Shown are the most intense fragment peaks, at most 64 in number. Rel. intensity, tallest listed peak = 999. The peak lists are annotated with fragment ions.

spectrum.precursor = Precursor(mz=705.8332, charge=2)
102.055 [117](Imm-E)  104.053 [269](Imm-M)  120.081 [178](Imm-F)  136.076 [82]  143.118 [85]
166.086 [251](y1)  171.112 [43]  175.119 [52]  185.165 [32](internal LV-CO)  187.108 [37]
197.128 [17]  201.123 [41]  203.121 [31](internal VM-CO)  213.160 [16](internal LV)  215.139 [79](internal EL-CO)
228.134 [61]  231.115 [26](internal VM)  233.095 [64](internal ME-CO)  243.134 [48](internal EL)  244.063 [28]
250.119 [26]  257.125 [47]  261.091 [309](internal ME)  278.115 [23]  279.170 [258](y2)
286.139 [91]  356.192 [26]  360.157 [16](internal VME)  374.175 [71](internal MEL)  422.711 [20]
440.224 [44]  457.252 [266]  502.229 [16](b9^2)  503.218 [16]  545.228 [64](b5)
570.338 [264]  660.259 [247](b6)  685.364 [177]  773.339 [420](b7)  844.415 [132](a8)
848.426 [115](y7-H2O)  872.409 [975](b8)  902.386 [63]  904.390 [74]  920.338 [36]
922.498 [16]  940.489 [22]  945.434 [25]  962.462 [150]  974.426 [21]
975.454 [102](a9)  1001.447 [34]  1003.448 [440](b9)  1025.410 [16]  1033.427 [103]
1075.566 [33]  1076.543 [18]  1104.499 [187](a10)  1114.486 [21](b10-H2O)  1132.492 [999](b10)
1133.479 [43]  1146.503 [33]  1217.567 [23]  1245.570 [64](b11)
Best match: GTRDDDLVMELF
Probability correct: 99%
Other candidates: none found
Error: +1.5 ppm
Backbone bonds with an ion: 7 of 11
Residues whose order the peaks leave open: G1-D5

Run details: This one is from Sordaria macrospora. Conditions of this sample: strain: R19027 (wild type); genotype: wild type; genome: PRJNA391581; material: mycelium; time: 7 days; medium: BMM liquid medium; method: trypsin digestion, pH 8. The enzyme used for digestion was trypsin.